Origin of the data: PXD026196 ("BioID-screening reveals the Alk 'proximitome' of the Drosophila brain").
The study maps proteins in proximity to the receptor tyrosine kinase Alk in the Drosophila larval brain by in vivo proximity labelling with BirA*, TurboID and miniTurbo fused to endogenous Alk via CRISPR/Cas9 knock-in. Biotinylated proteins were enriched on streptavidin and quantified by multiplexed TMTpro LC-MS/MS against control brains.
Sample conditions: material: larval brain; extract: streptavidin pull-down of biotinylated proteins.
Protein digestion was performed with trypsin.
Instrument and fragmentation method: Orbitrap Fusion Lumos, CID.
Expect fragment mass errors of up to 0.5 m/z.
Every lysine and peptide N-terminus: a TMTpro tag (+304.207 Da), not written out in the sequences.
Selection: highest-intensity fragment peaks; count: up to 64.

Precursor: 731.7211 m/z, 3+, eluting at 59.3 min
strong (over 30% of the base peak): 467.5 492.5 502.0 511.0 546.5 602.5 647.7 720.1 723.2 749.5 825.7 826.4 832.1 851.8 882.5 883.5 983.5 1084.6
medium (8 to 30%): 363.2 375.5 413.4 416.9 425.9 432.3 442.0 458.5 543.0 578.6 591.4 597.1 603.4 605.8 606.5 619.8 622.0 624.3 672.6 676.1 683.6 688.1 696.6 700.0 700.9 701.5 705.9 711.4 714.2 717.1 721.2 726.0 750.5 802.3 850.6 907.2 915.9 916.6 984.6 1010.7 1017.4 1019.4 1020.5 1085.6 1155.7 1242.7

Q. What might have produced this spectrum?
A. SPLFTTSATTGPHVESTR
Probability correct: 0.99

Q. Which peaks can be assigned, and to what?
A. y3 363.2, y7²⁺ 413.4, y8²⁺ 442.0, y9²⁺ or y4 492.5, y10²⁺ 543.0, y11²⁺ 578.6, y5 591.4, b9-H2O²⁺ 597.1, b3 602.5, b3 13C 603.4, b9²⁺ 605.8, y12²⁺ 622.0, b10-H2O²⁺ 647.7, y13²⁺ 672.6, b11-H2O²⁺ 676.1, y14²⁺ 723.2, precursor-H2O³⁺ 726.0, b4 749.5, b4 13C 750.5, b13²⁺ 802.3, y7 825.7, b5 850.6, b14²⁺ 851.8, y8 882.5, y8 13C 883.5, b15-H2O²⁺ 907.2, y9 983.5, y9 13C 984.6, y10 1084.6, y10 13C 1085.6, y11 1155.7, y12 1242.7

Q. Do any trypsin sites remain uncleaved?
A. The peptide contains none.

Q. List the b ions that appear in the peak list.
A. b3, b4, b5, b9, b13 and b14.